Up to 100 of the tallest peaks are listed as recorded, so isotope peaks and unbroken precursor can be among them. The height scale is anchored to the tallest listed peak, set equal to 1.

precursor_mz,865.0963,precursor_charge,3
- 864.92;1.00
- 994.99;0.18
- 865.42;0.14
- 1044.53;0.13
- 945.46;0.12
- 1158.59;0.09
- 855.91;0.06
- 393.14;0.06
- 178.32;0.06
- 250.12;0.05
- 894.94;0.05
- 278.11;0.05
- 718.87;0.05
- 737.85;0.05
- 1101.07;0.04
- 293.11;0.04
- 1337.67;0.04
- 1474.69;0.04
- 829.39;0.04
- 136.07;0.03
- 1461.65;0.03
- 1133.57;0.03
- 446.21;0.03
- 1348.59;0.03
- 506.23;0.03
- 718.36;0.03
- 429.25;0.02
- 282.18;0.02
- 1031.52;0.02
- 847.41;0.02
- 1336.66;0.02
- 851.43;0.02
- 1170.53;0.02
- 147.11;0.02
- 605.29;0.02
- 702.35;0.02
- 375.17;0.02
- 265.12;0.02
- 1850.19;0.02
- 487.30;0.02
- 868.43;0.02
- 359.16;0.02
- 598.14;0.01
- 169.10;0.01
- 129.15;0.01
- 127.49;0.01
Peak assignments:
147.11  y1
737.85  y14++
851.43  y17++
894.94  y18++
945.46  y19++
994.99  y20++
1044.53  y21++
1101.07  y22++
1158.59  y23++
278.11  b2
393.14  b3
506.23  b4
605.29  b5
250.12  a2
265.12  internal TY
136.07  imm. Y
Candidates:
* NYDLVVTSGGIGPTHDDITYGSIAK - strong
Theoretical neutral mass: 2592.2708 Da
Intensity explained: 34%
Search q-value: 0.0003
Protein match: MoaB/Mog domain-containing protein (FGENESH: predicted gene_8.350, A0A0K3CFY6)
Organism: Rhodotorula toruloides
Measured neutral mass: 2592.267 Da
Residues the ladder does not order: N1-Y2, G9-I11, G12-A24

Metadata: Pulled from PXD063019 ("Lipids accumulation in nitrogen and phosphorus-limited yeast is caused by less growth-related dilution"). Species listed for the study: Yarrowia lipolytica and Rhodotorula toruloides. Sample conditions: strain: IFO0880; material: cells; method: label-free data-dependent acquisition, Orbitrap Fusion Lumos. Enzyme used for proteolysis: trypsin. For these spectra the fragmentation method was HCD.